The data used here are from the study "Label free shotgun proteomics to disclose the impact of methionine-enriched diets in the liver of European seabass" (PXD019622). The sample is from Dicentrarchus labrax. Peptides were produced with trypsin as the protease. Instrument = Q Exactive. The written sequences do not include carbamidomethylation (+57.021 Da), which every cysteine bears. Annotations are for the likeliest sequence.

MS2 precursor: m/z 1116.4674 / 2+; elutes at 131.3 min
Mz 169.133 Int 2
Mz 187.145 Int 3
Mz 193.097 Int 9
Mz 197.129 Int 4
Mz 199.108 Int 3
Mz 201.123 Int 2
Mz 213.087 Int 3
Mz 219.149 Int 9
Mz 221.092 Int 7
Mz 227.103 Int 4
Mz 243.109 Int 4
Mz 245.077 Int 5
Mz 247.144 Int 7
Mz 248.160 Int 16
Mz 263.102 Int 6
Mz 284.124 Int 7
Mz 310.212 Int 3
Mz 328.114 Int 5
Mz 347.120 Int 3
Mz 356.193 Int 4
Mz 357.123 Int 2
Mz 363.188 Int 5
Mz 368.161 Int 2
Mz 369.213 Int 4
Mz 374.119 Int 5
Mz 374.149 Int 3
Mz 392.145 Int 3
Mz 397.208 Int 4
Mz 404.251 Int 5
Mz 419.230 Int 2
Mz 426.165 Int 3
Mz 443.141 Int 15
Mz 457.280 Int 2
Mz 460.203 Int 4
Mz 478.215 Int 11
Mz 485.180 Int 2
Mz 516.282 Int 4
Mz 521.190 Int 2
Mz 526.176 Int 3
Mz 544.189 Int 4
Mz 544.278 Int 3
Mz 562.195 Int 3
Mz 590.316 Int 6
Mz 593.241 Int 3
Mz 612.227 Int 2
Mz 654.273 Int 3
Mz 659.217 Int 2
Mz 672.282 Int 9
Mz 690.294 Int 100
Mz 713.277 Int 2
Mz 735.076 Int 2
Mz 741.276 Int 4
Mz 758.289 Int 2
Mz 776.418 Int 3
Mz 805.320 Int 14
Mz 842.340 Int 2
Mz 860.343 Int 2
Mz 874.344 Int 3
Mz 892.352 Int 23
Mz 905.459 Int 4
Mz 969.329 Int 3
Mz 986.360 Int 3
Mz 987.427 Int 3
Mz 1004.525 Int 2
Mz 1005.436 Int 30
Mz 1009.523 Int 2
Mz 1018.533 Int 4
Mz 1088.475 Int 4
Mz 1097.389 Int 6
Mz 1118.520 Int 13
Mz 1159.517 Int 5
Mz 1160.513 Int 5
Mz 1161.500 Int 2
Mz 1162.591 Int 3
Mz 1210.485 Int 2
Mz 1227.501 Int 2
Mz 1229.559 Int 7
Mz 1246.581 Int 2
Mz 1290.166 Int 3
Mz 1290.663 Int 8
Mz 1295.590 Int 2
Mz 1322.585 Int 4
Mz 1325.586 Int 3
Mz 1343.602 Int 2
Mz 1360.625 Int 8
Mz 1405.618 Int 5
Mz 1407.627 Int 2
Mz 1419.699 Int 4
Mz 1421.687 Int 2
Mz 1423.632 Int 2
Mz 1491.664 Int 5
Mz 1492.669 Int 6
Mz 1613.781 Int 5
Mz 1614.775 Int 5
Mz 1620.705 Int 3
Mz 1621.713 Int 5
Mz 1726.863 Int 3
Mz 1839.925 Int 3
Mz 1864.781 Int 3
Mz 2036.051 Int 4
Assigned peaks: {"y(6)": 690.29, "y(9)": 1005.44, "y(8)": 892.35, "y(2)": 248.16, "int. DPDD": 443.14, "y(7)": 805.32, "y(10)": 1118.52, "y(4)": 478.22, "y(6)-H2O": 672.28, "a(2)": 193.10, "y(12)": 1360.63, "y(11)-NH3": 1229.56, "b(2)": 221.09, "b(9)-NH3": 1097.39, "int. FD": 263.10, "y(13) isotope": 1492.67, "int. DEE": 374.12, "y(13)": 1491.66, "int. DE": 245.08, "int. DPD": 328.11, "y(14) isotope": 1621.71, "y(3)": 363.19, "b(6)": 741.28, "int. NQ": 243.11, "int. NQI": 356.19, "int. PDDDT": 544.19, "y(4)-H2O": 460.20, "y(5)": 593.24, "int. YFD": 426.17, "y(14)": 1620.71, "y(8)-H2O": 874.34, "int. MNQ": 374.15, "b(8)": 986.36, "y(9)-H2O": 987.43, "b(8)-NH3": 969.33, "y(16)": 1864.78, "int. DP": 213.09, "int. FDE": 392.15, "b(3)": 368.16, "b(10)": 1227.50, "b(5)": 612.23, "y(12)-NH3": 1343.60, "y(11)": 1246.58, "int. LS": 201.12, "int. FDEE": 521.19, "a(6)": 713.28}
Candidate sequences: {"GYFDEEMNQILSDPDDDTK": 0.99}
Modifications: none
Mass error: -0.4 ppm
Explained intensity: 67%
Backbone bonds with an ion: 15 of 18
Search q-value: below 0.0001